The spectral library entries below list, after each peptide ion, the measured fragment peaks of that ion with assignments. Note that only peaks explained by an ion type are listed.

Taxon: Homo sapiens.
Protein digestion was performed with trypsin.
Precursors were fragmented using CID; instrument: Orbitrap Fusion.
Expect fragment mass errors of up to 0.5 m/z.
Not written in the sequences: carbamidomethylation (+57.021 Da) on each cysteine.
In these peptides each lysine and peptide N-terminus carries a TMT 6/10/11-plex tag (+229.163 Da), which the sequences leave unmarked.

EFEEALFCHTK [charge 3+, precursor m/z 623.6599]
376.26(830) "y1"
377.32(235) "y1 isotope"
461.21(231) "y5^2+"
477.35(752) "y2"
478.51(140) "y2 isotope"
553.35(270) "y7^2+"
607.52(348) "a3"
614.48(1000) "y3"
682.76(202) "y9^2+"
697.02(139) "b9^2+"
747.52(427) "b10^2+"
755.92(155) "y10^2+"
774.30(282) "y4"
835.48(566) "b5"
Assignment confidence: very strong, 99%